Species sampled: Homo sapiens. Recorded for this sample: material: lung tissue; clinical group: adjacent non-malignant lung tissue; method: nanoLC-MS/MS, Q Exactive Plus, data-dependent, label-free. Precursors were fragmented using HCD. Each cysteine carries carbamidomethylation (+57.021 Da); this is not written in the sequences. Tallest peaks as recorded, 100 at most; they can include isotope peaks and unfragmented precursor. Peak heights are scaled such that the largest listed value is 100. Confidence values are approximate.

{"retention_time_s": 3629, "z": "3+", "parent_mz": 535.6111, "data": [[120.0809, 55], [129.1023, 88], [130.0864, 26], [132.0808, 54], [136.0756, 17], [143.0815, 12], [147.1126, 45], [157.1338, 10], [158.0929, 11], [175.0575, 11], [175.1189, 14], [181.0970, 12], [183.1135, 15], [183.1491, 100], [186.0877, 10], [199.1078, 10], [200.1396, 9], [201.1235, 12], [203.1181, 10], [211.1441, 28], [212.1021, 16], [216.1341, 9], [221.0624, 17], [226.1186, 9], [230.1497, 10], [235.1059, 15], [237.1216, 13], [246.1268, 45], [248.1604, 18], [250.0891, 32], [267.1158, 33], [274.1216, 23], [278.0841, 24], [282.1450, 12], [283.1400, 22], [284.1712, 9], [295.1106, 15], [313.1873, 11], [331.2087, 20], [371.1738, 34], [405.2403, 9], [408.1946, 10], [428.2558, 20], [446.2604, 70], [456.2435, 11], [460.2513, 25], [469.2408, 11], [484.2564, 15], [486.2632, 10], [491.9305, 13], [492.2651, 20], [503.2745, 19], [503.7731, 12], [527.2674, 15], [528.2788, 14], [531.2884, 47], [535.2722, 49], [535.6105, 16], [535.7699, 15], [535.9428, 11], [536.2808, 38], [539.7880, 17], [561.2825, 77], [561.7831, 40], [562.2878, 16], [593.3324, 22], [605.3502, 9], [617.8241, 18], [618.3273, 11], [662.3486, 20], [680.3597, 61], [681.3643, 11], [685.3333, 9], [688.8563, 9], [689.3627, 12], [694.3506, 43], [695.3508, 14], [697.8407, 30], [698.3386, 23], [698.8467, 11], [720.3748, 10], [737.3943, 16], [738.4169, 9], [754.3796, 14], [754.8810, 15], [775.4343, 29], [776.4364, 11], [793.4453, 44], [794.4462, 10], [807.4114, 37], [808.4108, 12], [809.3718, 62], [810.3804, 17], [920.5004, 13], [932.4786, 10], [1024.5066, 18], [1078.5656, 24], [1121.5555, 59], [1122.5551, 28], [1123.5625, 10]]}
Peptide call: PICLPSKN(deam)YAEVGR - probable, 90%
Elemental formula: C70H113N19O22S | Theoretical neutral mass: 1603.8028 Da | Precursor mass error: +5.4 ppm | Bond coverage: 12 of 13 | Organism: Homo sapiens | Order taken from the database: V12-G13
Matched peaks: 183.1491 is a2, 561.2825 is y10++, 809.3718 is y7, 1121.5555 is y10, 531.2884 is y5, 694.3506 is y6, 561.7831 is y10++ M+1, 371.1738 is b3, 697.8407 is y12++, 211.1441 is b2, 1122.5551 is y10 M+1, 460.2513 is y4, 698.3386 is y12++ M+1, 331.2087 is y3, 617.8241 is y11++, 1024.5066 is y9, 810.3804 is y7 M+1, 136.0756 is imm Y, 562.2878 is y10++ M+2, 535.6105 is prec+++, 484.2564 is b4, 754.8810 is y13++ M+1, 695.3508 is y6 M+1, 754.3796 is y13++, 175.1189 is y1, 313.1873 is internal PSK, 618.3273 is y11++ M+1, 158.0929 is y1-NH3, 469.2408 is y8++, 535.9428 is prec+++ M+1, 698.8467 is y12++ M+2, 1123.5625 is y10 M+2